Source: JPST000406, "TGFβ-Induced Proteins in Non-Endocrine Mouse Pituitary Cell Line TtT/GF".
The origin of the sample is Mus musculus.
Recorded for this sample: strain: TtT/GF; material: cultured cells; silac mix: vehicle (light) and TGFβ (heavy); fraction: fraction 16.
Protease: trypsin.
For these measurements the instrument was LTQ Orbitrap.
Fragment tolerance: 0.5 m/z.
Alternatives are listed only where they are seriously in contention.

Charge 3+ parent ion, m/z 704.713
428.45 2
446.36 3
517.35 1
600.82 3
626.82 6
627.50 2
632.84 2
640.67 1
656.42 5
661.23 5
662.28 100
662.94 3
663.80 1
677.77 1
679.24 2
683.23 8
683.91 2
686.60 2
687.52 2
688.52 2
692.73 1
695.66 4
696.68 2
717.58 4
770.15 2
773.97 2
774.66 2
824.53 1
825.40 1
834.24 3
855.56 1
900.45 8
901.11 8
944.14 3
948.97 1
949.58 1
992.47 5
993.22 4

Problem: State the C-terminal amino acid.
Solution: Arginine [R].

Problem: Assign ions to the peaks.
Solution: y4 446.36, y14++ 717.58, y18++ 900.45, y19++ +S 944.14, y20++ +P 992.47, y20+++ 662.28

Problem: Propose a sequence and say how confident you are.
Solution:
* GAPSPGVLGPHASEPQLAPPAR(+6) (prob. 99%)

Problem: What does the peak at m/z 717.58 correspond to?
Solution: The ion y14++ accounts for m/z 717.58: the last 14 residues (GPHASEPQLAPPAR), charge 2+.

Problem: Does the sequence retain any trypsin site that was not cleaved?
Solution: Count: 0.

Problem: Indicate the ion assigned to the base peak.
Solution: The peak at m/z 662.28 belongs to y20+++, i.e. the last 20 residues (PSPGVLGPHASEPQLAPPAR), charge 3+.